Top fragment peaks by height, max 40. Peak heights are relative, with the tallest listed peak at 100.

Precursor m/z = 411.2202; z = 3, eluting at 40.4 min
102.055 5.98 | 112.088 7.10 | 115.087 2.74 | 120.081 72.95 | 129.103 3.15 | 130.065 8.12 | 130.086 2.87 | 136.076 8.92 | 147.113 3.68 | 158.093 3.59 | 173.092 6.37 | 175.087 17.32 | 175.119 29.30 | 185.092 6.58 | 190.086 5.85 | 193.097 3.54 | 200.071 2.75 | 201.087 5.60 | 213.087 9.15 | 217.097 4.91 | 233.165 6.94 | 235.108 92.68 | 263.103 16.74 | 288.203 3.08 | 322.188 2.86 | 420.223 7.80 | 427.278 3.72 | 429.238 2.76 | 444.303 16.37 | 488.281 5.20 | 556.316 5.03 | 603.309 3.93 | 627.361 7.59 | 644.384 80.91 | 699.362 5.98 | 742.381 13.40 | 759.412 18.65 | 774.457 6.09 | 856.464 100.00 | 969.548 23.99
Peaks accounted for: 175.119 y1, 444.303 y3, 644.384 y5, 759.412 y6, 856.464 y7, 969.548 y8, 263.103 b2, 158.093 y1-NH3, 427.278 y3-NH3, 556.316 y4-NH3, 627.361 y5-NH3, 742.381 y6-NH3, 420.223 y7-NH3++, 235.108 a2, 173.092 int. AE-CO, 185.092 int. PD-CO, 201.087 int. AE, 213.087 int. PD, 102.055 imm(E), 112.088 imm(R-NH3), 120.081 imm(F)
Candidate peptides:
  DFLPDAEIRR [0.99]
Modified residues: none
Molecular formula: C54H86N16O17
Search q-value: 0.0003
Source protein: Histidine--tRNA ligase (hisS, S5ZN09)
Residues: 15-24
Measured neutral mass: 1230.639 Da
Residues the ladder does not order: D1-F2, A6-E7, I8-R9

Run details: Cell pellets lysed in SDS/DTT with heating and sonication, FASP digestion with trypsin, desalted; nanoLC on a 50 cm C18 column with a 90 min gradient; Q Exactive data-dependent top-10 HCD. The sample: organism: Treponema pedis; material: cell pellet. Proteins were cut into peptides with trypsin. Acquired on Q Exactive.